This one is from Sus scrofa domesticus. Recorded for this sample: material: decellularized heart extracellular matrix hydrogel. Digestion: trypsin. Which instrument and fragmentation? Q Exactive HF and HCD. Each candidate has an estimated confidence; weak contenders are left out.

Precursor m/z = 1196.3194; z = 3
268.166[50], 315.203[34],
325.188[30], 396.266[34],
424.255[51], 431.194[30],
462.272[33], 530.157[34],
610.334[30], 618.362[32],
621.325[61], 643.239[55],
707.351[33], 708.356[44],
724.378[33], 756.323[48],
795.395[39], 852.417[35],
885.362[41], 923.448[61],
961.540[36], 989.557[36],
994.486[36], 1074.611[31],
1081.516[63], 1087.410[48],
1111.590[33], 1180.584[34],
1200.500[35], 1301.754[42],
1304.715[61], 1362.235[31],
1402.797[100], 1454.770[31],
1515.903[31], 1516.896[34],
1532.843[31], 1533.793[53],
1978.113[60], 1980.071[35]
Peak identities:
internal PGI 268.166
y3 315.203
internal PGIG 325.188
internal PGIGV 424.255
internal PAFD 431.194
y4 462.272
internal PGIGVW 610.334
y6 618.362
y9 961.540
y19(2+) 989.557
y13 1301.754
y25(2+) 1304.715
y14 1402.797
y27(2+) 1454.770
y19 1978.113
Assignment: IAAPGIGVWNPAFDVTPHDLITGGIITELGVFAPK
Posterior probability: 0.90
Modified residues: none | Elemental formula: C169H260N40O46 | Theoretical neutral mass: 3585.9235 Da | Precursor mass error: +3.6 ppm | Explained intensity: 39% | Backbone bonds with an ion: 9 of 34 | Observed mass: 3585.936 Da | Order not shown by the fragments: I1-V8, W9-N10, P11-T16, P17-I21, G23-I26, T27-L29, G30-V31, A33-K35